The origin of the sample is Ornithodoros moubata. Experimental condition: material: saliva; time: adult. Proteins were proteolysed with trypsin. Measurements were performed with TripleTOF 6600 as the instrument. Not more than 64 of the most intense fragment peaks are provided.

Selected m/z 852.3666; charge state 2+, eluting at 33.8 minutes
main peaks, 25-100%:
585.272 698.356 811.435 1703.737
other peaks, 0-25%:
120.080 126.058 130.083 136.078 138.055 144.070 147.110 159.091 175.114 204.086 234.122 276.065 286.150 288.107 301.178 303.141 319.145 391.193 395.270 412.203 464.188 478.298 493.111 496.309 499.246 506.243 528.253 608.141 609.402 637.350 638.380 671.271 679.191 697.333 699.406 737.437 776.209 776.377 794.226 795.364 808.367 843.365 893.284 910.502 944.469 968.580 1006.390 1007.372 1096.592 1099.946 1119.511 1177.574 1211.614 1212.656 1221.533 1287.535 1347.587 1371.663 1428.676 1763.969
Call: DC[Carbamidomethyl]GC[Carbamidomethyl]DWVILGHSER
ID confidence: 0.99
Mods: carbamidomethylation on C2 and carbamidomethylation on C4
Chemical formula: C70H106N22O24S2
Theoretical neutral mass: 1702.7192 Da
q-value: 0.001
Protein: Triosephosphate isomerase (A0A1Z5KWQ3)
Peak identities: imm. W at 159.091 | b2 at 276.065 | y2-H2O at 286.150 | y3 at 391.193 | b4 at 493.111 | y4 at 528.253 | y5 at 585.272 | b5 at 608.141 | y6 at 698.356 | b6-H2O at 776.209 | b6 at 794.226 | y7 at 811.435 | p-H2O++ at 843.365 | b7 at 893.284 | y8 at 910.502 | b8 at 1006.390 | y9 at 1096.592 | y10 at 1211.614 | y11 at 1371.663 | y12 at 1428.676